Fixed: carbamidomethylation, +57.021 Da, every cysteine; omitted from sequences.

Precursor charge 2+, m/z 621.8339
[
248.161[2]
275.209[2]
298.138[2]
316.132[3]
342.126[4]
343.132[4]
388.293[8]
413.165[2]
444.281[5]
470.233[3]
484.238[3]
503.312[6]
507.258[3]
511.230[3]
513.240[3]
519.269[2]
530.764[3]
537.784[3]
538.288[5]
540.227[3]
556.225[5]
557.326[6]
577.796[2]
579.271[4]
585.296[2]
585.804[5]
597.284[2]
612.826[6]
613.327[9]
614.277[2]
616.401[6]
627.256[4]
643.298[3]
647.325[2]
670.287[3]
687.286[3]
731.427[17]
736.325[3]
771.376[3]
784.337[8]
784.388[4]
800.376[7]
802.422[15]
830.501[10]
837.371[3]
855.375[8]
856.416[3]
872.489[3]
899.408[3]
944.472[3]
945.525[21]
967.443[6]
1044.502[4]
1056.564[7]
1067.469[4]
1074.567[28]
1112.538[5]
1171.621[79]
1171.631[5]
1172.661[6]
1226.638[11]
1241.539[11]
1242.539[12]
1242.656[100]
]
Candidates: {"APEDVDLDLKK": 0.99}
Chemical formula: C54H91N13O20
Calculated monoisotopic mass: 1241.6503 Da
Intensity explained: 63%
Protein match: LIM domain and actin-binding protein 1 (Lima1, Q9ERG0)
Protein positions: 565-575
Protein's organism: Mus musculus
Cleavage: one end was not made by the enzyme
Identified fragments: 275.209 y2; 298.138 b3; 342.126 internal PED; 388.293 y3; 413.165 b4; 503.312 y4; 537.784 y9++; 556.225 internal PEDVD; 577.796 y10-NH3++; 612.826 p-H2O++; 613.327 p-NH3++; 616.401 y5; 627.256 b6; 731.427 y6; 830.501 y7; 837.371 b8-H2O; 855.375 b8; 945.525 y8; 1056.564 y9-H2O; 1074.567 y9; 1171.621 y10; 1242.656 p

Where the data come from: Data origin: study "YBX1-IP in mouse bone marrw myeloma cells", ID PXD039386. Sample species: Mus musculus. Experimental condition: material: bone marrow myeloma cells; treatment: immunoprecipitation with anti-YBX1 antibody; extract: YBX1 immunoprecipitate, in-gel trypsin digest. The enzyme used for digestion was trypsin. Mass spectrometer: Q Exactive HF. Fragmentation method: CID.